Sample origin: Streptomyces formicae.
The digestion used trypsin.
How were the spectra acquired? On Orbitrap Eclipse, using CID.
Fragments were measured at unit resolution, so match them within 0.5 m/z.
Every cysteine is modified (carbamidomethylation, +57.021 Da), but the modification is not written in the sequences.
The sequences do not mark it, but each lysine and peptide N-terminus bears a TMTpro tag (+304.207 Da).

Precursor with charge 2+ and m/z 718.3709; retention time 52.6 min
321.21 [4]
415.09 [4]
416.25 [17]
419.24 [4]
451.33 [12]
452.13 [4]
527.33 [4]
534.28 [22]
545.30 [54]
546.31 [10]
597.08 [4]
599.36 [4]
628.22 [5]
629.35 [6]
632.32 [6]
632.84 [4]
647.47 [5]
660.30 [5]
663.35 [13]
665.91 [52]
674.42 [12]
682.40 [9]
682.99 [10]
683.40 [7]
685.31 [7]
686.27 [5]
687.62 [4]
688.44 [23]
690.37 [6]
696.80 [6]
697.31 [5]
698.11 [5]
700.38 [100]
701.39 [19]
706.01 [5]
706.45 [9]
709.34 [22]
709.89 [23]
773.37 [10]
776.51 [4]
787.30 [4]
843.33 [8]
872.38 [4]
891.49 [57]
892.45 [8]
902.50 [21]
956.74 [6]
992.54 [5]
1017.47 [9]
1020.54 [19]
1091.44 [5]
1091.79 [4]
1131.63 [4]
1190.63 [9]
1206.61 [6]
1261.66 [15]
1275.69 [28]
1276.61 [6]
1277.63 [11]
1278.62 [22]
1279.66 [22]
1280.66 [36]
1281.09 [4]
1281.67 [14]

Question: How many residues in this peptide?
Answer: The peptide has 10 residues.

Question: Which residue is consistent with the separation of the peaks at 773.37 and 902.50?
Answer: Measured gap 129.13 versus residue mass 129.04: a match to glutamate (E).

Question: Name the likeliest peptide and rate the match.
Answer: NDELDEAVAR
Estimated confidence: very strong

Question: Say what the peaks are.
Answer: 416.25: y4+, 545.30: y5+, 660.30: y6+, 773.37: y7+, 902.50: y8+, 1017.47: y9+, 419.24: b1+, 534.28: b2+, 663.35: b3+, 776.51: b4+, 891.49: b5+, 1020.54: b6+, 1091.44: b7+, 1190.63: b8+, 1261.66: b9+, 527.33: y5-H2O+, 992.54: a6+, 709.34: parent-H2O++, 546.31: y5+ iso1, 892.45: b5+ iso1

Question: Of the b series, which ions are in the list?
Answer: b1, b2, b3, b4, b5, b6, b7, b8 and b9.

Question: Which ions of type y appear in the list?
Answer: y4, y5, y6, y7, y8 and y9.

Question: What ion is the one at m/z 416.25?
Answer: That peak, m/z 416.25, is y4+: the last 4 residues (AVAR), charge 1+.

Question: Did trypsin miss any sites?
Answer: It has none.